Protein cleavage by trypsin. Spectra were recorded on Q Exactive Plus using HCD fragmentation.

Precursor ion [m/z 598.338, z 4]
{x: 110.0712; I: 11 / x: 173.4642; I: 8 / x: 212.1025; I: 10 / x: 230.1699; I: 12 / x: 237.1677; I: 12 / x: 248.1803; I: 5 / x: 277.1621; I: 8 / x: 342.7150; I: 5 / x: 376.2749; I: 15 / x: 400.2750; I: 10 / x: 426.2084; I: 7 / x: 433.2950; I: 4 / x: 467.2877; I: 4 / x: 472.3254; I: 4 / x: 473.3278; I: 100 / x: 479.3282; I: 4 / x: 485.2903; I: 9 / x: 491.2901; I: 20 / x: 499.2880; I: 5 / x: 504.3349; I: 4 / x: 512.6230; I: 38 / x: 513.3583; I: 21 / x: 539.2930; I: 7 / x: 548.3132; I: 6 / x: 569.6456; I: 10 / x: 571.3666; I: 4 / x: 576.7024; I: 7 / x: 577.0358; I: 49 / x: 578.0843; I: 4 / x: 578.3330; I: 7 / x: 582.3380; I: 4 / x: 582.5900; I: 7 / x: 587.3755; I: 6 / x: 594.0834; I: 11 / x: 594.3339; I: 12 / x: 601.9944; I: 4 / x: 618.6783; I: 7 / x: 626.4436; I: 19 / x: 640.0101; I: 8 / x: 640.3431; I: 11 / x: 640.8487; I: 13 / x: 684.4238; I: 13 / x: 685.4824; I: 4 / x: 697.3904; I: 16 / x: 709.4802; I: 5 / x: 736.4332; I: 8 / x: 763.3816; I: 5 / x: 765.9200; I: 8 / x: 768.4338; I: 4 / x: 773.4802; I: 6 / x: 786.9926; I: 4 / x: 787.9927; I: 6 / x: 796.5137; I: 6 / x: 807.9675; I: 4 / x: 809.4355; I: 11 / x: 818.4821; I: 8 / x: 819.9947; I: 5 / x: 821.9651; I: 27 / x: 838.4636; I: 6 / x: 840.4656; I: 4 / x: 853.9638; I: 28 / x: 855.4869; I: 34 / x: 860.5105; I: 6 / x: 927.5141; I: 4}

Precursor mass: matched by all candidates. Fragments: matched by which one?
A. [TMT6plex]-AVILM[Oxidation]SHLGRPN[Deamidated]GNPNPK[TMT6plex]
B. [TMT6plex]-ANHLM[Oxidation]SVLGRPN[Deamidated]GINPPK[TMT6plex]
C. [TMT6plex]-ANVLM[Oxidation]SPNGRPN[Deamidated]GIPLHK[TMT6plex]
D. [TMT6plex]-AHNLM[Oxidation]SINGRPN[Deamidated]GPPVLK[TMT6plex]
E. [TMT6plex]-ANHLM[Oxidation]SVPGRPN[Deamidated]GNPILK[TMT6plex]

Best fit: A
Count the b and y ions that match: 23 for A, 10 for B, 2 for C, 3 for D and 2 for E.

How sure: 0.95
Peak identities:
ion	m/z
y1	376.2749
y2	473.3278
y2(2+)	237.1677
y3	587.3755
y4	684.4238
y4(2+)	342.7150
y6	855.4869
y10(2+)	640.8487
y11(2+)	697.3904
y12(2+)	765.9200
y13(2+)	809.4355
b2	400.2750
b3	513.3583
b4	626.4436
b5	773.4802
b6	860.5105
b7(2+)	499.2880
b12(2+)	768.4338
b12(3+)	512.6230
b14(2+)	853.9638
b14(3+)	569.6456
b15(3+)	601.9944
b16(3+)	640.0101
y6-NH3	838.4636
b5-CH4SO	709.4802
b6-CH4SO	796.5137
precursor-CH4SO(4+)	582.3380
precursor-NH3(4+)	594.0834
NP internal	212.1025
GRPN[Deamidated] internal	426.2084
imm H	110.0712
intact tag	230.1699
precursor-CH4SO(4+) 13C	582.5900
precursor-NH3(4+) 13C	594.3339
b16(3+) 13C	640.3431